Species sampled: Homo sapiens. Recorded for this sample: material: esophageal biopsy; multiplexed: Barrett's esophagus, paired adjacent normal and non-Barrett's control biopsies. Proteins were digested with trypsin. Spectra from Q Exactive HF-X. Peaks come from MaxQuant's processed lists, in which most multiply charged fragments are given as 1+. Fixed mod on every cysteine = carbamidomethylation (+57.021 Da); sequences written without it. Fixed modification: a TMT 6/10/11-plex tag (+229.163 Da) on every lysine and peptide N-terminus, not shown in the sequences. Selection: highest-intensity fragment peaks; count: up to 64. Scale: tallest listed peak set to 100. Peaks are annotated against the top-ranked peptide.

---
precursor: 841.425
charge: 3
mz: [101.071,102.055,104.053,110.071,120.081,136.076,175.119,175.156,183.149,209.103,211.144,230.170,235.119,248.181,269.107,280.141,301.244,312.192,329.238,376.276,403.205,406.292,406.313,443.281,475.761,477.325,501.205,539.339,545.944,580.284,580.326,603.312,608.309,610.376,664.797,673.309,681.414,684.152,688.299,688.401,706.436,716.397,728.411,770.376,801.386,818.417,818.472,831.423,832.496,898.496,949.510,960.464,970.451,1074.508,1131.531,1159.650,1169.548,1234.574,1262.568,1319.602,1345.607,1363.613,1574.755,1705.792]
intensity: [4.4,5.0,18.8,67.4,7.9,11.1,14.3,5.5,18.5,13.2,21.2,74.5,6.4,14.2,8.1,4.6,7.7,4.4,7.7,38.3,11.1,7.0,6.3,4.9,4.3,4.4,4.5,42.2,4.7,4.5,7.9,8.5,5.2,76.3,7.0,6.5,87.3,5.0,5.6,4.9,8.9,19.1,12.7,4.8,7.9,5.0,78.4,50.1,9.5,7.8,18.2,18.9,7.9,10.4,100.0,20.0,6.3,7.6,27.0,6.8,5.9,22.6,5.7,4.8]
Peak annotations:
m/z 376.276: y1+
m/z 539.339: y2+
m/z 610.376: y3+
m/z 681.414: y4+
m/z 818.472: y5+
m/z 949.510: y6+
m/z 1159.650: y8+
m/z 580.326: y8++
m/z 329.238: b1+
m/z 443.281: b2+
m/z 603.312: b3+
m/z 716.397: b4+
m/z 831.423: b5+
m/z 960.464: b6+
m/z 1074.508: b7+
m/z 1131.531: b8+
m/z 1262.568: b9+
m/z 1363.613: b10+
m/z 1345.607: b10-H2O+
m/z 301.244: a1+
m/z 688.401: a4+
m/z 1234.574: a9+
m/z 183.149: internal-PL-CO
m/z 209.103: internal-HA
m/z 211.144: internal-PL
m/z 269.107: internal-MH
m/z 280.141: internal-HAA
m/z 312.192: internal-TPL
m/z 102.055: immonium E
m/z 104.053: immonium M
m/z 110.071: immonium H
m/z 136.076: immonium Y
m/z 230.170: whole tag
Sequence: VNCLDENGMTPLMHAAYK (0.99)
Modifications: only the fixed ones | Elemental formula: C103[13C]8H178N26[15N]2O32S3 | Monoisotopic mass: 2521.2533 Da | Intensity explained: 81% | Protein: Ankyrin repeat and MYND domain-containing protein 2 (ANKMY2, Q8IV38) | Residues: 39-56 | Taxon: Homo sapiens | Measured neutral mass: 2521.253 Da